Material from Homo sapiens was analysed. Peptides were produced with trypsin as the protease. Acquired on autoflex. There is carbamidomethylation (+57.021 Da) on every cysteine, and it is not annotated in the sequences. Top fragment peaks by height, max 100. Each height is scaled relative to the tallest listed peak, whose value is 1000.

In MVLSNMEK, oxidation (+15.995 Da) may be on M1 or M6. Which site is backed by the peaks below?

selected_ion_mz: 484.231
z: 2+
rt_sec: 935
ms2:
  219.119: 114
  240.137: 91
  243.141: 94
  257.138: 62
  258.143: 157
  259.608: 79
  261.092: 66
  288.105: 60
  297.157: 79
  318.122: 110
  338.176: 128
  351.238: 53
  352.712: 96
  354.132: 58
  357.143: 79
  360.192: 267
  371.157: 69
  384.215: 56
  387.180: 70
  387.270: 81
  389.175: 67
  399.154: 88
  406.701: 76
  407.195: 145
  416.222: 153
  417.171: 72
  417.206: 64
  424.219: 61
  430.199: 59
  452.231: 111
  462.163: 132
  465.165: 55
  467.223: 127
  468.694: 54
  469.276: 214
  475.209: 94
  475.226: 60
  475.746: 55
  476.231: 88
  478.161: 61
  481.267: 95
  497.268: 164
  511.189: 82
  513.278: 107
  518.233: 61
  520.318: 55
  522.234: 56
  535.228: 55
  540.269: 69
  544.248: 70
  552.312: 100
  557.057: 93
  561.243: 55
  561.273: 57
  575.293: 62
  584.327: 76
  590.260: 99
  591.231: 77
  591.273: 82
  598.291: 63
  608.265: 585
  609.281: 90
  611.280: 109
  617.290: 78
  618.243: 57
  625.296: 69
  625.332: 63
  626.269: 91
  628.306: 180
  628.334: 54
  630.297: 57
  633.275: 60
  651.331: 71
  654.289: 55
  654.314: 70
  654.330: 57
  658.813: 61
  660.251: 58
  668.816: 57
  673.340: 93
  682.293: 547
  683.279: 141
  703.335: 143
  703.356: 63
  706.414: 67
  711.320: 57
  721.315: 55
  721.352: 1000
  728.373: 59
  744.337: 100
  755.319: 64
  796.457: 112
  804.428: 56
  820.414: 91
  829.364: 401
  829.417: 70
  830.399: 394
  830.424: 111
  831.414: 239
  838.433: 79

Localization to M1 is in line with b3 at 360.192, y5 at 608.265 and y6 at 721.352; localization to M6 is not. The modification lies on M1, hence M[+15.9949]VLSNMEK.

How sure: fairly confident, 95%
Assignments: 407.195 -> y3 | 608.265 -> y5 | 721.352 -> y6 | 820.414 -> y7 | 360.192 -> b3 | 561.273 -> b5 | 258.143 -> y2-18 | 590.260 -> y5-18 | 591.231 -> y5-17 | 703.335 -> y6-18 | 497.268 -> b5-64 | 544.248 -> b5-17 | 628.306 -> b6-64 | 219.119 -> a2 | 452.231 -> precursor-64^2 | 475.226 -> precursor-18^2 | 462.163 -> int SNME